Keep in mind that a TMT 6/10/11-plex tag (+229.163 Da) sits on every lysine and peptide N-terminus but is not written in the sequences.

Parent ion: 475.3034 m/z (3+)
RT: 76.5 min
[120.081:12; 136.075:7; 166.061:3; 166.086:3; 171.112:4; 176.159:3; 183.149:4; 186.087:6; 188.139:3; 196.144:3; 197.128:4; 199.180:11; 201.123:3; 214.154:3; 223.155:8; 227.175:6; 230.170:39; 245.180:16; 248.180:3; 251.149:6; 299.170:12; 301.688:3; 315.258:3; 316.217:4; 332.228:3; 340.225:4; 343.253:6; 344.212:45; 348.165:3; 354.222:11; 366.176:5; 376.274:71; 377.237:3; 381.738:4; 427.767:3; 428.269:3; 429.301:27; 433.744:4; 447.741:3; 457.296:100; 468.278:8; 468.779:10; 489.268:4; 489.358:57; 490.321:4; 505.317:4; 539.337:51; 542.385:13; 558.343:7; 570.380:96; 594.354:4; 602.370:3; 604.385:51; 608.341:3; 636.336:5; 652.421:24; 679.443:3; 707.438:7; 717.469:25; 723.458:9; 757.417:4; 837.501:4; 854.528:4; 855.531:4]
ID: NIIHLDIK (probable, 85%) or NLIHLDIK (unlikely, 10%)
Modifications: only the fixed ones
Elemental formula: C60[13C]8H116N14[15N]2O16
Error: -5.7 ppm
Bonds covered: 7 of 7
Residues the ladder does not order: none
Peak identities (top candidate): 457.296 b2, 570.380 b3, 376.274 y1, 489.358 y2, 604.385 y3, 344.212 b1, 230.170 whole tag, 429.301 a2, 717.469 y4, 245.180 y2^2, 542.385 a3, 199.180 int(II-CO), 354.222 b4^2, 223.155 int(IH-CO), 468.278 b6^2, 707.438 b4, 251.149 int(IH), 227.175 int(II), 366.176 int(HLD), 855.531 y5 isotope, 854.528 y5, 316.217 a1, 837.501 y5-NH3, 427.767 y5^2, 679.443 a4

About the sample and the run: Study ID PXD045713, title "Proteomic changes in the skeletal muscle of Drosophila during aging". Origin (species): Drosophila melanogaster. Cleaved with trypsin. Spectra from Orbitrap Fusion, fragmentation method HCD.